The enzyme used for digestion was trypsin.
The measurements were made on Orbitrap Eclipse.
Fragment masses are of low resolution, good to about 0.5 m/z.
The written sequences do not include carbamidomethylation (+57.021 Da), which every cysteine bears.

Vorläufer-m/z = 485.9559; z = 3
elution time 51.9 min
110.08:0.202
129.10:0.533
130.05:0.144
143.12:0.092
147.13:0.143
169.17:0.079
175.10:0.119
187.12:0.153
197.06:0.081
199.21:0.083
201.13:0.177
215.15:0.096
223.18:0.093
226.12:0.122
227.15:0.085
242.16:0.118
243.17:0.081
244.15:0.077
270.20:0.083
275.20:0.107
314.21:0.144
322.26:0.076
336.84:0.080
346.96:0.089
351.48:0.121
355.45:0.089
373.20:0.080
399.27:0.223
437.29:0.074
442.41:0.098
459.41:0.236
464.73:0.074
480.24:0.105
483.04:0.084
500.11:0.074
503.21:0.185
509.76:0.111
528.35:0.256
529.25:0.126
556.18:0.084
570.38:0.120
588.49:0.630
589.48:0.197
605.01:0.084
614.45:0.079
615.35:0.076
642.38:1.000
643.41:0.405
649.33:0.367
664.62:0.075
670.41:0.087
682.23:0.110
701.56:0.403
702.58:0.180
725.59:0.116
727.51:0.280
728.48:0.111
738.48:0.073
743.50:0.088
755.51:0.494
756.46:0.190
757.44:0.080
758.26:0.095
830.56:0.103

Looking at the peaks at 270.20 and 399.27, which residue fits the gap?
A difference of 129.07 is observed; it matches glutamate (E), residue mass 129.04.

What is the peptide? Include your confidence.
RIEENILEALKK [confident, 99%]

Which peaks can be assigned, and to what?
147.13 y1
275.20 y2
459.41 y4
588.49 y5
701.56 y6
351.48 y6++
464.73 y8++
270.20 b2
399.27 b3
528.35 b4
642.38 b5
755.51 b6
437.29 b11+++
442.41 y4-NH3
570.38 y5-H2O
738.48 b6-NH3
614.45 a5
129.10 a1 or y1-H2O
480.24 p-H2O+++
589.48 y5 iso1
643.41 b5 iso1
702.58 y6 iso1
756.46 b6 iso1

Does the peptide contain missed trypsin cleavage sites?
2 skipped, after R1 and K11.

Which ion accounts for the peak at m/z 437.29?
At m/z 437.29 the ion is b11+++, which denotes the first 11 residues (RIEENILEALK), charge 3+.

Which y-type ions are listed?
y1, y2, y4, y5, y6 and y8.